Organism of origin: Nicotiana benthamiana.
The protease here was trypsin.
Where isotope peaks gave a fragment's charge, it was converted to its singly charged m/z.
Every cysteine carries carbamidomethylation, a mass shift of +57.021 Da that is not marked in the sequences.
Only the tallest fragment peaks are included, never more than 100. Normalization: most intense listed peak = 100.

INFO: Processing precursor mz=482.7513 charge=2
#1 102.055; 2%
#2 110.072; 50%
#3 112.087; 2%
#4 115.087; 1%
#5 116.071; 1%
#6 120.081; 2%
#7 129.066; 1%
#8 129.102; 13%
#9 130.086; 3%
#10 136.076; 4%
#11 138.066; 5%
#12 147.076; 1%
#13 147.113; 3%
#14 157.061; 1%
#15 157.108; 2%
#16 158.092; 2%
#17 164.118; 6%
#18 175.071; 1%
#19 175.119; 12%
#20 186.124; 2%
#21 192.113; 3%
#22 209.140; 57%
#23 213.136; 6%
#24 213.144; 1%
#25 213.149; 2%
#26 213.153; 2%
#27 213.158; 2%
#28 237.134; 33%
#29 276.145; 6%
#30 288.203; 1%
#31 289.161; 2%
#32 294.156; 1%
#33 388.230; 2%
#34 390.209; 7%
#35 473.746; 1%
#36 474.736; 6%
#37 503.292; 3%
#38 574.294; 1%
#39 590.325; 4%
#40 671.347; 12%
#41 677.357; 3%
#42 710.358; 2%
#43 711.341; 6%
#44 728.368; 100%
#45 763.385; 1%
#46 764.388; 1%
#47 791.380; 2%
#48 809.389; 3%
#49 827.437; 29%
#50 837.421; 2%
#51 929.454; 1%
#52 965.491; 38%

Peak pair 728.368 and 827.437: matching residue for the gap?
Subtraction gives 99.069, which matches the residue mass of valine (V) (99.068).

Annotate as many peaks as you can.
175.119 = y1 +R, 388.230 = y3 +NV, 574.294 = y5 +GE, 671.347 = y6 +P, 728.368 = y7 +G, 827.437 = y8 +V, 237.134 = b2 +HV, 294.156 = b3 +G, 157.108 = y1-H2O, 158.092 = y1-NH3, 710.358 = y7-H2O, 711.341 = y7-NH3, 276.145 = b3-H2O, 209.140 = a2, 473.746 = prec-H2O++, 102.055 = imm. E, 110.072 = imm. H, 112.087 = imm. R-NH3

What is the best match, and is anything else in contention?
HVGPGENVR
P(correct): 99%

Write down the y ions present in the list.
y1, y3, y5, y6, y7 and y8.

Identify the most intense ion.
m/z 728.368 corresponds to y7, i.e. the last 7 residues (GPGENVR), charge 1+.

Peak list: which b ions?
b2 and b3.